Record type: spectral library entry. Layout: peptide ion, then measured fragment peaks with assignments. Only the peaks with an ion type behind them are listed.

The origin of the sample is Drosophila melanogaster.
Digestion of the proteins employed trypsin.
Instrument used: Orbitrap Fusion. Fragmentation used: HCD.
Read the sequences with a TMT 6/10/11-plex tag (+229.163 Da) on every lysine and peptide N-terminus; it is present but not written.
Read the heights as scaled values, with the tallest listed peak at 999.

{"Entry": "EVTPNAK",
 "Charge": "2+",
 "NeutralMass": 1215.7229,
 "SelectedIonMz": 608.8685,
 "mz_values": [212.103,230.170,283.140,329.708,331.218,359.213,376.276,430.287,447.314,458.282,531.335,541.319,544.330,559.330,561.357,599.865,600.357,640.400,641.382,658.410,741.449,742.430,759.458,770.426,813.469,841.464,858.527],
 "intensity_values": [33,713,34,27,255,698,252,184,184,479,105,60,31,574,96,61,61,13,30,999,16,33,316,105,39,78,182],
 "annotation": ["int. PN","intact tag","int. PNA","y4++","a1","b1","y1","a2","y2","b2","a3","b3-H2O","y3-NH3","b3","y3","prec-H2O++","prec-NH3++","y4-H2O","y4-NH3","y4","y5-H2O","y5-NH3","y5","b5","a6","b6","y6"]}
Conf.: 0.99

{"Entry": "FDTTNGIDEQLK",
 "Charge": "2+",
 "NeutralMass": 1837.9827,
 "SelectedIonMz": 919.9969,
 "mz_values": [230.170,245.077,349.243,376.275,377.238,489.360,492.265,565.318,593.313,600.391,617.418,666.366,676.350,694.361,728.450,746.461,780.409,790.394,808.404,837.431,844.461,861.488,865.425,910.993,911.489,950.514,974.572,978.509,1031.593,1075.525,1076.511,1093.536,1128.609,1145.636,1194.582,1222.579,1246.684,1322.643,1347.731,1350.637,1462.758,1463.722],
 "intensity_values": [999,27,149,569,212,293,778,77,190,59,215,71,45,155,94,444,61,29,218,29,27,253,316,83,191,114,56,171,166,28,43,408,36,107,29,163,79,46,122,141,63,65],
 "annotation": ["intact tag","int. DE","a1","y1","b1","y2","b2","a3","b3","y3-NH3","y3","a4","b4-H2O","b4","y4-H2O","y4","a5","b5-H2O","b5","a6","y5-NH3","y5","b6","prec-H2O++","prec-NH3++","a7","y6","b7","y7","b8-H2O","b8-NH3","b8","y8-NH3","y8","a9","b9","y9","a10","y10","b10","y11","b11"]}
Conf.: 0.99

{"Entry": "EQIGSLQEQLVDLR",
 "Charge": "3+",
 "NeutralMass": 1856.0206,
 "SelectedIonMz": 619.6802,
 "mz_values": [158.092,173.129,175.119,201.123,230.170,240.098,242.150,258.108,271.176,288.203,328.186,331.218,353.182,359.213,363.219,371.192,386.203,403.230,459.276,487.271,491.769,502.298,572.360,600.355,615.382,657.377,716.414,725.431,726.397,743.441,744.409,829.498,839.483,854.473,857.493,872.484,982.531,983.515,985.553,1000.542,1114.591],
 "intensity_values": [36,52,173,44,91,83,73,101,53,999,24,25,34,108,23,35,38,192,55,568,25,215,102,254,273,394,190,48,460,259,815,96,83,59,234,398,28,140,118,172,52],
 "annotation": ["y1-NH3","int. SL-CO","y1","int. SL","intact tag","int. QE-H2O","int. QI","int. QE","y2-NH3","y2","int. LVD","a1","int. LQE-H2O","b1","y6-H2O++","int. LQE","y3-NH3","y3","a2","b2","y8-H2O++","y4","a3","b3","y5","b4","a5","y6-H2O","b5-H2O","y6","b5","a6","b6-H2O","y7-H2O","b6","y7","y8-H2O","y8-NH3","b7","y8","b8"]}
Conf.: 0.99

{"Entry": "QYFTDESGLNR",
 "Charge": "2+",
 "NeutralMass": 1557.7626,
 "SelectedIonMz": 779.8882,
 "mz_values": [158.092,175.119,230.170,272.135,330.234,358.228,459.267,493.297,521.292,546.299,640.366,657.331,668.361,675.342,769.409,770.883,771.378,790.369,884.435,891.417,1013.478,1038.485,1100.510,1157.531,1201.548],
 "intensity_values": [44,208,999,123,214,387,45,71,199,231,50,49,153,466,85,56,100,56,325,89,115,139,53,162,204],
 "annotation": ["y1-NH3","y1","intact tag","y2-NH3","a1","b1","y4","a2","b2","y5","a3","y6-H2O","b3","y6","b4","prec-H2O++","prec-NH3++","y7","b5","y8","b6","y9","b7","b8","y10"]}
Conf.: 0.99